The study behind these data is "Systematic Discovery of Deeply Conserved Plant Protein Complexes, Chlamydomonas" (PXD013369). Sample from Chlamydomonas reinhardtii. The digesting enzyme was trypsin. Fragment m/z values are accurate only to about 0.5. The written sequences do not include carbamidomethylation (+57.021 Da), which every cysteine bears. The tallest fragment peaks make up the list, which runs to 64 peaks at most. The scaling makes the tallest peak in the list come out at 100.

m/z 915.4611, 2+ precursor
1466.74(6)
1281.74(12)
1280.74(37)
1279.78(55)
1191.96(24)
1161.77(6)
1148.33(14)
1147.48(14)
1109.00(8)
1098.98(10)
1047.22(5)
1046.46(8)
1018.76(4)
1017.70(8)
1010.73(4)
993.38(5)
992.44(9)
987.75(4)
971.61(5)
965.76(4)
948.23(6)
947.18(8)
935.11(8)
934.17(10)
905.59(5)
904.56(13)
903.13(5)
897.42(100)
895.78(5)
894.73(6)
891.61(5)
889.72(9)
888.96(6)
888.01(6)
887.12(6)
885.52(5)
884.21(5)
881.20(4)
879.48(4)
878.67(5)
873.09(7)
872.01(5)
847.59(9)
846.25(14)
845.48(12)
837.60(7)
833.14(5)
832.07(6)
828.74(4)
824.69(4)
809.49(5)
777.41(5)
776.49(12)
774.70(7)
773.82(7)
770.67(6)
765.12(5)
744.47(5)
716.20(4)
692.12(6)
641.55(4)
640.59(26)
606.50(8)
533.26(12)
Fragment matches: 606.50: y6, 776.49: y8 +GL, 847.59: y9 +A, 904.56: y10 +G, 1017.70: y11 +L, 1161.77: y13 +GS, 837.60: y17++, 887.12: y18++ +V, 1281.74: b14, 777.41: y8 isotope, 905.59: y10 isotope, 1018.76: y11 isotope
Possible peptides: {"GVSYFDGSLGAGLGGFAVR": "very likely, 90%"}
Molecular formula: C83H124N22O25
Mass error: -1.7 ppm
Matched intensity: 15%
Cleavages seen: 9 of 18
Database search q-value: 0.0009